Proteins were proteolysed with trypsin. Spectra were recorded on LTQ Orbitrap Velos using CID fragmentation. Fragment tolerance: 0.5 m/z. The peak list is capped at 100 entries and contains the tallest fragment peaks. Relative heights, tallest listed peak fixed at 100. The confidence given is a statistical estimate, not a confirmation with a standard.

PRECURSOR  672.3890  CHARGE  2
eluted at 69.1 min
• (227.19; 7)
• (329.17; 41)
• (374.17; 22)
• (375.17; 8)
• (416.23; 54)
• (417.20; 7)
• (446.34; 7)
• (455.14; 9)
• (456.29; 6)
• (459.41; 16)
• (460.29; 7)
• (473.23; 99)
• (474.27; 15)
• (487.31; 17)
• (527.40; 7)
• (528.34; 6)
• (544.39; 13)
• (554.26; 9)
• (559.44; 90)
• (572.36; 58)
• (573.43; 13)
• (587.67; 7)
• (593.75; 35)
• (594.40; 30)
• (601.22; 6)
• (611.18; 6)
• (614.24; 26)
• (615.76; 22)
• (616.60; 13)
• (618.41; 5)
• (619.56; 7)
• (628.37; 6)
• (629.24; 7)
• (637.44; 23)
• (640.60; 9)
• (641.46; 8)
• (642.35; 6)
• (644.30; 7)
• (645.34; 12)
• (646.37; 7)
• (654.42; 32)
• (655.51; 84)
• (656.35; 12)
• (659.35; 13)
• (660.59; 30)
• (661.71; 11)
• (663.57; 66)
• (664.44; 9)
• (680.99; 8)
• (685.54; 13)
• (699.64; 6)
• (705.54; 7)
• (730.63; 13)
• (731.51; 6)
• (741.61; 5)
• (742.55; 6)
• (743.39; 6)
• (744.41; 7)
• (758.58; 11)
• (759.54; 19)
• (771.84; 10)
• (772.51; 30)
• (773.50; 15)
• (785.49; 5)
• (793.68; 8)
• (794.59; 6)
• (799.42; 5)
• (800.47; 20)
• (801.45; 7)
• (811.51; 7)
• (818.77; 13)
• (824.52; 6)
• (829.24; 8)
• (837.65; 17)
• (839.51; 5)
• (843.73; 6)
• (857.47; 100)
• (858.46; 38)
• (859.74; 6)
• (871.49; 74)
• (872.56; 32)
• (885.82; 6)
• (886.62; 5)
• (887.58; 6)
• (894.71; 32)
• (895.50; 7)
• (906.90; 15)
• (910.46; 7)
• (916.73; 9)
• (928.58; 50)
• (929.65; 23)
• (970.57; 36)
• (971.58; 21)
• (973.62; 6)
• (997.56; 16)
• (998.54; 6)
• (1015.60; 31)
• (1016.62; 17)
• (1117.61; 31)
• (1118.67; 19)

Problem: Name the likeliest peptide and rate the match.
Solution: ILFIGDIVGSPGR (99%)

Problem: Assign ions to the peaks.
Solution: 857.47 -> y9 | 473.23 -> y5 | 559.44 -> y11(2+) | 871.49 -> b8 | 663.57 -> prec-H2O(2+) | 572.36 -> y6 | 416.23 -> y4 | 928.58 -> b9 | 329.17 -> y3 | 858.46 -> y9 isotope | 970.57 -> y10 | 872.56 -> b8 isotope | 1117.61 -> y11 | 1015.60 -> b10 | 772.51 -> b7 | 929.65 -> b9 isotope | 374.17 -> b3 | 971.58 -> y10 isotope | 800.47 -> y8 | 1118.67 -> y11 isotope | 1016.62 -> b10 isotope | 487.31 -> b4 | 459.41 -> a4 | 997.56 -> b10-H2O | 773.50 -> b7 isotope | 474.27 -> y5 isotope | 685.54 -> y7 | 573.43 -> y6 isotope | 659.35 -> b6 | 544.39 -> b5 | 375.17 -> b3 isotope | 417.20 -> y4 isotope | 801.45 -> y8 isotope | 227.19 -> b2 | 910.46 -> b9-H2O | 998.54 -> b10-H2O isotope | 839.51 -> y9-H2O

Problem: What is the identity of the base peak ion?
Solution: The peak at m/z 857.47 is the ion y9, which here means the last 9 residues (GDIVGSPGR), charge 1+.

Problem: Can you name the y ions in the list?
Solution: y3, y4, y5, y6, y7, y8, y9, y10 and y11.